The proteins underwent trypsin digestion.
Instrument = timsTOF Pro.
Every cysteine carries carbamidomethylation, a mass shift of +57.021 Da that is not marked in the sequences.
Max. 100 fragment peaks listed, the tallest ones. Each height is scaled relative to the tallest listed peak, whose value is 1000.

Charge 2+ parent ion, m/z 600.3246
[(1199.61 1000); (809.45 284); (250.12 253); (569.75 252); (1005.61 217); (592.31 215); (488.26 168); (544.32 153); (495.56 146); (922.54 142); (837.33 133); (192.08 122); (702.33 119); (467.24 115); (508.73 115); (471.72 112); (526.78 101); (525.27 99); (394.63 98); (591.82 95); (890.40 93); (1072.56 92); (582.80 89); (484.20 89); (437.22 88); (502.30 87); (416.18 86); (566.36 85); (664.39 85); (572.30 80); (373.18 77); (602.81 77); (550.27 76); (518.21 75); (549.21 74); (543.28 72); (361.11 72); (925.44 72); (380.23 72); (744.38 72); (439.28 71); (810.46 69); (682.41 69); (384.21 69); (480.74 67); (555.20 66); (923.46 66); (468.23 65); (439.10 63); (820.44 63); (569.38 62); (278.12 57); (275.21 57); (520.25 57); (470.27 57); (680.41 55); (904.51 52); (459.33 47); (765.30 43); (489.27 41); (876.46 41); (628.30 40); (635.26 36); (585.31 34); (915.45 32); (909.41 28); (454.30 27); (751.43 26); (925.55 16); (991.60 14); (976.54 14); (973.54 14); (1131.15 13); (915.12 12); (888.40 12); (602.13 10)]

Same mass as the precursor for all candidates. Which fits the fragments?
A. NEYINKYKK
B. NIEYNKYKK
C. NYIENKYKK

Option C.

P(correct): 99%
Peak assignments: a2 (250.12); y2 (275.21); b2 (278.12); b3-H2O (373.18); b4 (520.25); y4 (566.36); y5 (680.41); y6 (809.45); y7-H2O (904.51); y7 (922.54); b7 (925.44)